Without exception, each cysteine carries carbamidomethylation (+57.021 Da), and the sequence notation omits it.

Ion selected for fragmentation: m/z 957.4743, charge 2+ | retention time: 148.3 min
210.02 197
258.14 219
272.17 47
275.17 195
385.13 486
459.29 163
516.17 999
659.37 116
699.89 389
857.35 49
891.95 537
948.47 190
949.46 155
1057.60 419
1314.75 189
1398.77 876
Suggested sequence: MPGDDPMLGNKVAEALQK
Confidence: highly likely, 90%
Intensity explained: 89%; Cleavages seen: 6 of 17; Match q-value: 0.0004; Source protein: Protein-export membrane protein SecF (secF, Q88PL4); Species: Pseudomonas putida; Neutral mass: 1912.934 Da; Order not shown by the fragments: P2-D5, P6-L8, G9-V12, A13-E14, A15-L16, Q17-K18
What each peak is: y2-NH3 (258.14), y2 (275.17), int(PGDD) (385.13), y4 (459.29), b5 (516.17), y6 (659.37), y13++ (699.89), b8 (857.35), y17++ (891.95), precursor-H2O++ (948.47), y10 (1057.60), y13 (1398.77)

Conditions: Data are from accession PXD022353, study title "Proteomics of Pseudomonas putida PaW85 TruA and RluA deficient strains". This one is from Pseudomonas putida KT2440. Sample details: strain: PaW85 (KT2440 isogenic); material: whole cells; genotype: rluA deletion; medium: M9 glucose + casamino acids; time: mid-log phase. The protease here was trypsin. The instrument was LTQ Orbitrap XL.